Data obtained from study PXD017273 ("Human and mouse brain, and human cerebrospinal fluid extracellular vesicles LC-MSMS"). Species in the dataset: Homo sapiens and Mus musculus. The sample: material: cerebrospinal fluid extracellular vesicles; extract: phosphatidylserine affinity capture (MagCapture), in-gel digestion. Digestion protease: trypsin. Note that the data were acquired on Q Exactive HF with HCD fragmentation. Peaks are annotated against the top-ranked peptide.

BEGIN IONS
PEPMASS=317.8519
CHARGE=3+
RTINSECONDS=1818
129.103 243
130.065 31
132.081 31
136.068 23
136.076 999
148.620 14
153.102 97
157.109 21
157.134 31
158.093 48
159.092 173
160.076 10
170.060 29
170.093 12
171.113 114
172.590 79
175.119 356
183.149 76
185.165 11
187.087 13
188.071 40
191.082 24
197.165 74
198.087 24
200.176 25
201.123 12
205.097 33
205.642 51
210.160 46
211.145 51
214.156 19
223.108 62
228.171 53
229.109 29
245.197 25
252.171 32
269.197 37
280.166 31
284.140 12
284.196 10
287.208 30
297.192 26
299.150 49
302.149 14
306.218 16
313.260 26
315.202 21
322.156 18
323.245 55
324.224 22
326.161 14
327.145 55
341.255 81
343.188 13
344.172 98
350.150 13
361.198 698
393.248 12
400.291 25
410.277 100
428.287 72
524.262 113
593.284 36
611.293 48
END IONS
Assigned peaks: Imm-Y at 136.076, y1-H2O at 157.109, y1-NH3 at 158.093, Imm-W at 159.092, y2-NH3(2+) at 172.590, y1 at 175.119, a2 at 200.176, internal-IS at 201.123, b4-H2O(2+) at 205.642, b2-H2O at 210.160, b2-NH3 at 211.145, b2 at 228.171, a3 at 313.260, internal-YW-CO at 322.156, b3-H2O at 323.245, b3 at 341.255, y2-H2O at 343.188, y2-NH3 at 344.172, internal-YW at 350.150, y2 at 361.198, a4 at 400.291, b4-H2O at 410.277, b4 at 428.287, y3 at 524.262, y4-H2O at 593.284, y4 at 611.293
Proposed peptides:
1. KVISYWR (prob. 99%)
Mods: none
Calculated mass: 950.5338 Da
Intensity explained: 70%
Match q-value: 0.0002
Taxon: Homo sapiens
Order not shown by the fragments: K1-V2